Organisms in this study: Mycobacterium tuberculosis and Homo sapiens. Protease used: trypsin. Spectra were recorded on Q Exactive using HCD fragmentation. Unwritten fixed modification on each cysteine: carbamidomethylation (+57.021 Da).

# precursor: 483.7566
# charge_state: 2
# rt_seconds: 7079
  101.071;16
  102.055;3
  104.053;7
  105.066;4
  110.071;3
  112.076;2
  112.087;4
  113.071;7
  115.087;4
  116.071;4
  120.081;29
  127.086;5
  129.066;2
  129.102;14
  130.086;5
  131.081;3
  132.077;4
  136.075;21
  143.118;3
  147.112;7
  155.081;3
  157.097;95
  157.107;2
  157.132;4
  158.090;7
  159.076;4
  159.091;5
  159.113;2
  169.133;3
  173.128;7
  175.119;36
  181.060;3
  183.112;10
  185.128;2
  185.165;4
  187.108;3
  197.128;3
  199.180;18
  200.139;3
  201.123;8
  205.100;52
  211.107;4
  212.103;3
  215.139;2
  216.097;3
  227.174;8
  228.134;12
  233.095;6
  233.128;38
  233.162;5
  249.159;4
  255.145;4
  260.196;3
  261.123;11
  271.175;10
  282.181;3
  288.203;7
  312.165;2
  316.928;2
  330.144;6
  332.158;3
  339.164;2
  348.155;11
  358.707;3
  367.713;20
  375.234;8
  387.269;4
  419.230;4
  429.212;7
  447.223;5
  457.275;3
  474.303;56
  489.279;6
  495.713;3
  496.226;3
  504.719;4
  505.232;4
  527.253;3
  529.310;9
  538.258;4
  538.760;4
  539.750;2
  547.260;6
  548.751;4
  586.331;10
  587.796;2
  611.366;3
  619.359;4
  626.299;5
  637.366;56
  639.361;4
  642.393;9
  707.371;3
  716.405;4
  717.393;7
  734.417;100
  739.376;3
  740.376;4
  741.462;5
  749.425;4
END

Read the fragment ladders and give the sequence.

The precursor, m/z 483.7566 with charge state 2+, has neutral mass 965.499 Da.

The y series goes from the C-terminus, and its starting value is water plus a proton (19.018):
y1 175.119: +156.101 = R
y2 288.203: +113.084 = L/I
y3 387.269: +99.066 = V
y4 474.303: +87.034 = S
y5 637.366: +163.063 = Y
y6 734.417: +97.051 = P
Between the last y ion and the whole peptide (MH+): 232.09 = possibly M + T

b series, reading in from the N-terminus, initial value a proton (1.007):
b2 233.095: +232.088 = possibly M + T
b3 330.144: +97.049 = P

Combined: [232.088 Da]PYSVLR. These steps give only the mass of each gap. L stands for leucine or isoleucine, which have the same mass.

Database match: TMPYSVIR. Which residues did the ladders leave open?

TM weighs 232.088, for the gap of 232.088.
Calculated mass 965.500 Da; observed 965.499 Da.

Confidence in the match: very high
Ion assignments:
* 734.42 = y(6)
* 474.30 = y(4)
* 637.37 = y(5)
* 205.10 = a(2)
* 233.13 = internal-PY-CO
* 175.12 = y(1)
* 136.08 = immonium Y
* 367.71 = y(6)^2
* 261.12 = internal-PY
* 348.16 = internal-PYS
* 271.18 = y(2)-NH3
* 104.05 = immonium M
* 717.39 = y(6)-NH3
* 158.09 = y(1)-NH3
* 288.20 = y(2)
* 330.14 = b(3)
* 233.10 = b(2)
* 447.22 = internal-PYSV
* 387.27 = y(3)
* 619.36 = y(5)-H2O
* 112.09 = immonium R-NH3
* 716.41 = y(6)-H2O
* 187.11 = internal-SV
* 358.71 = y(6)-H2O^2
* 457.28 = y(4)-NH3
* 157.11 = y(1)-H2O
* 159.11 = internal-SV-CO